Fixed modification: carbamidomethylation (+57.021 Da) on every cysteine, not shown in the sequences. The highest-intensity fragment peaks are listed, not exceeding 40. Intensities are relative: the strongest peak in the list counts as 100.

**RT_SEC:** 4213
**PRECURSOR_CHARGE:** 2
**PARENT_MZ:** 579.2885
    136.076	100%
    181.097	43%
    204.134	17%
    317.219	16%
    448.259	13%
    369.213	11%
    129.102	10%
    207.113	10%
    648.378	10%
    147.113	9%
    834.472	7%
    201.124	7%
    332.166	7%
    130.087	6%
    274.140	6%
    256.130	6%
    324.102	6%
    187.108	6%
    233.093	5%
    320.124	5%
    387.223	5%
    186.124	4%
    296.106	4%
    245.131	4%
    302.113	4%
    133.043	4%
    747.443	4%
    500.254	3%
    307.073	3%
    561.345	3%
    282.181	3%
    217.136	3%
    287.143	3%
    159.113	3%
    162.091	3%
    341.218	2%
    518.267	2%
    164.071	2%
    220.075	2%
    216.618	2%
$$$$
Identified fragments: 136.076 (immonium Y), 204.134 (y2), 317.219 (y3), 448.259 (y4), 129.102 (y1-H2O), 648.378 (y6), 147.113 (y1), 834.472 (y8), 201.124 (SL internal), 332.166 (SLM internal), 130.087 (y1-NH3), 274.140 (SVS internal), 256.130 (SVS-H2O internal), 324.102 (b2), 187.108 (y2-NH3), 387.223 (SVSL internal), 186.124 (y2-H2O), 296.106 (a2), 245.131 (LM internal), 133.043 (immonium C(cam)), 747.443 (y7), 561.345 (y5), 217.136 (LM-CO internal)
Top hit: YCSVSLMLGK 99%
PTMs: only the fixed ones
Precursor mass error: +0.3 ppm
Explained intensity: 70%
Organism: Proteus mirabilis
Order not fixed by the main ion series: Y1-C2

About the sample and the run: The study covers Candida albicans and Proteus mirabilis HI4320. Experimental condition: strain: HI4320; medium: KBM cell culture medium; treatment: none (unconditioned medium); time: 5 h. Digested with trypsin. Instrument for these spectra: Q Exactive HF.